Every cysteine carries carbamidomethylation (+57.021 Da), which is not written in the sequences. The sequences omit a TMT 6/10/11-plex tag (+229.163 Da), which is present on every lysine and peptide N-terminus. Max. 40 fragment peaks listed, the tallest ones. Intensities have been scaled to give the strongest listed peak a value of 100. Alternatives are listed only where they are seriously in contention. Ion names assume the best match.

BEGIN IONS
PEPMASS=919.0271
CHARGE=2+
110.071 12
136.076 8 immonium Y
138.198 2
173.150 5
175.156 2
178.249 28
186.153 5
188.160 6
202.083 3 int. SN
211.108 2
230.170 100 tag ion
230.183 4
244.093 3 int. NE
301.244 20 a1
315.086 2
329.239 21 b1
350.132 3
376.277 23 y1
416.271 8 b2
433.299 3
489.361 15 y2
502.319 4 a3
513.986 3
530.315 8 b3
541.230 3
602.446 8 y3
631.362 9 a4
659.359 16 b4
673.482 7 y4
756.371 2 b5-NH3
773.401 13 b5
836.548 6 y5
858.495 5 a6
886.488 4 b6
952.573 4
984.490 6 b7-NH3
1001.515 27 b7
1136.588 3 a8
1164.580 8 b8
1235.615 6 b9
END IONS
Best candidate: VSNENLDYAILK, near certain
Modified residues: only the fixed ones; Molecular formula: C77[13C]8H139N17[15N]2O25; Theoretical neutral mass: 1836.0399 Da; Error: -0.1 ppm; Intensity explained: 80%; Bond coverage: 11 of 11; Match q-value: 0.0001; Source protein: Serine protease FAM111B (FAM111B, Q6SJ93); Precursor neutral mass: 1836.040 Da; Order not fixed by the main ion series: none

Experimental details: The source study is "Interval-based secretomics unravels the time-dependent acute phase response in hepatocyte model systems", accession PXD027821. Sample: Homo sapiens. The sample: material: secretome (cell culture supernatant). For digestion, trypsin was used. Tandem mass spectra were obtained on Q Exactive.